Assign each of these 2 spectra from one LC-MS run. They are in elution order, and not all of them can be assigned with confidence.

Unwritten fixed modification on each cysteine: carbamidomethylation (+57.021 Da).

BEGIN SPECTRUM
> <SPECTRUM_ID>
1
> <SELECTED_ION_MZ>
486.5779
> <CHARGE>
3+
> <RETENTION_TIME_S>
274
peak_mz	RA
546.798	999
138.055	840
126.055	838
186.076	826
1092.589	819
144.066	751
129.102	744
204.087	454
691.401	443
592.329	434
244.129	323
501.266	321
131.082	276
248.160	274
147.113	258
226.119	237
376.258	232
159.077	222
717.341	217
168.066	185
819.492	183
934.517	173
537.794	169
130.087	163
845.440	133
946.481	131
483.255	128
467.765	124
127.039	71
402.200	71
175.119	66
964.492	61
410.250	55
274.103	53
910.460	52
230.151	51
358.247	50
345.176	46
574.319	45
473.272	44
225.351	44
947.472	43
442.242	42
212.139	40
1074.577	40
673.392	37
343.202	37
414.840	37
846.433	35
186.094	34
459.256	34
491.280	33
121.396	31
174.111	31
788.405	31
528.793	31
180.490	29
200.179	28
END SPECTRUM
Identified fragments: 147.11 = y1 +K; 248.16 = y2 +T; 376.26 = y3 +K; 491.28 = y4 +D; 592.33 = y5 +T; 691.40 = y6 +V; 819.49 = y7 +K; 410.25 = y7++; 934.52 = y8 +D; 467.77 = y8++; 159.08 = b2 +SA; 274.10 = b3 +D; 402.20 = b4 +K; 501.27 = b5 +V; 717.34 = b7 +TD; 845.44 = b8 +K; 946.48 = b9 +T; 129.10 = y1-H2O; 130.09 = y1-NH3; 230.15 = y2-H2O; 358.25 = y3-H2O; 473.27 = y4-H2O; 574.32 = y5-H2O; 673.39 = y6-H2O; 459.26 = y8-NH3++; 483.26 = b5-H2O; 131.08 = a2; 138.06 = HexNAc fragment; 144.07 = HexNAc fragment; 168.07 = HexNAc-2H2O; 186.08 = HexNAc-H2O; 204.09 = HexNAc; 546.80 = Y0++; 1092.59 = Y0; 244.13 = internal DK; 345.18 = internal TDK
Assignment: SADKVTDKTK and O-linked sugar of composition HexNAc1Hex1 (+365.132 Da), position not fixed by the fragments, 90%

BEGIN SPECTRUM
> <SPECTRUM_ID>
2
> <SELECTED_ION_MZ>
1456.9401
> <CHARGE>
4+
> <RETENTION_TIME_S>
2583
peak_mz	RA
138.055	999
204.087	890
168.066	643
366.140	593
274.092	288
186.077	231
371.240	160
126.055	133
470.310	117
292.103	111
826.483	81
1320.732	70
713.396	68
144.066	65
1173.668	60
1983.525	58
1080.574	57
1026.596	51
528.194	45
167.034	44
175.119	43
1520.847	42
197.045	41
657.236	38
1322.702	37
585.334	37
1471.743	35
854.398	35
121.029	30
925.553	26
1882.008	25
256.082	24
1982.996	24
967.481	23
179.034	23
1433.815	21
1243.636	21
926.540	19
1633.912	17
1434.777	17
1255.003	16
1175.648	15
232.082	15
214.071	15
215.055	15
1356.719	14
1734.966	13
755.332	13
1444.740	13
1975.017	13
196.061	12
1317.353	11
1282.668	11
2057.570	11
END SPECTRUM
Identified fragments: no assignments
Assignment: none found

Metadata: In terms of species, the sample is from Homo sapiens. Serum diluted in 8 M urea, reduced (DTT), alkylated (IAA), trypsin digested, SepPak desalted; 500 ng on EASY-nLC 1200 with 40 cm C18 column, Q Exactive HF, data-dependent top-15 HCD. Conditions of this sample: material: serum; clinical group: HLA-conferred type 1 diabetes risk. Enzymatic digestion was performed using trypsin. Data were collected with HCD fragmentation on Q Exactive HF.